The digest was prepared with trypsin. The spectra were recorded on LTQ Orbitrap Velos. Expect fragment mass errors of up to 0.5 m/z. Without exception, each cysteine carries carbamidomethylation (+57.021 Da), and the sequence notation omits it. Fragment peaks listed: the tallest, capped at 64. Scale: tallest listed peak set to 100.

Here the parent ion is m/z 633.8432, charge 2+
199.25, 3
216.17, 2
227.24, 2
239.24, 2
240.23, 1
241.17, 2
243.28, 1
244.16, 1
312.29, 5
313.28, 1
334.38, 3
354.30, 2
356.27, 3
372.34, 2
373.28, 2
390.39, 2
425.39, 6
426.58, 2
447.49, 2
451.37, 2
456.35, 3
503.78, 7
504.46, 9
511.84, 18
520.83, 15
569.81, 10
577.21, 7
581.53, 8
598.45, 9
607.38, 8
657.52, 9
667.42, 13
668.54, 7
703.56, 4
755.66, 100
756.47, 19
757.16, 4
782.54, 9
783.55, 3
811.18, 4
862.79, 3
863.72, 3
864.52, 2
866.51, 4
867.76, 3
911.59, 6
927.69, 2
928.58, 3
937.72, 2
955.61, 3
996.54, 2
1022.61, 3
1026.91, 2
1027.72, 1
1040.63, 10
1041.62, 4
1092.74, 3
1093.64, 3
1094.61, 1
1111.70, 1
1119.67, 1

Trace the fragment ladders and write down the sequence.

The precursor has m/z 633.8432 and charge 2+, which gives a neutral mass of 1265.672 Da.

y ladder from the C-terminus, baseline water + proton = 19.018:
y2 312.29: +293.27 = possibly H + R
y3 425.39: +113.10 = L/I
y(n) 667.42: +242.03 = possibly E + L/I, or K/Q + N
y(n) 782.54: +115.12 = D
y(n) 911.59: +129.05 = E
y(n) 1040.63: +129.04 = E
MH+ exceeds the last y ion by 226.05, corresponding to possibly E + P, or L/I + L/I

b series read N-terminus first; origin at a proton (1.007):
b2 227.24: +226.23 = possibly E + P, or L/I + L/I
b3 356.27: +129.03 = E
b(n) 657.52: +301.25 = possibly D + W
b(n) 955.61: +298.09 = a gap (residues unknown)
b(n) 1092.74: +137.13 = H
Beyond the last b ion, up to the whole peptide (MH+, less water): 155.93 = R

Given the precursor mass, the b ion at 657.52 and the y ion at 667.42 break bonds that are 57.25 apart: G
Given the precursor mass, the b ion at 657.52 and the y ion at 425.39 break bonds that are 184.78 apart: possibly A + N, or G + K/Q

From these steps alone: <gap 226.23>EEDG<gap 184.78>LHR. I and L are not distinguished.

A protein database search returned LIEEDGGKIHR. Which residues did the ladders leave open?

Gap 226.23 -> LI (226.168)
Gap 184.78 -> GK (185.116)
Calculated mass 1265.673 Da; observed 1265.672 Da.

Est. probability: 99%
Identified fragments: y2 312.29, y3 425.39, y6 667.42, y6++ 334.38, y7 782.54, y8 911.59, y8++ 456.35, y9 1040.63, y9++ 520.83, b2 227.24, b3 356.27, b6 657.52, b9 955.61, b10 1092.74, y9-H2O 1022.61, y9-H2O++ 511.84, a2 199.25, a9 927.69, y3 isotope 426.58, y6 isotope 668.54, y7 isotope 783.55, y9 isotope 1041.62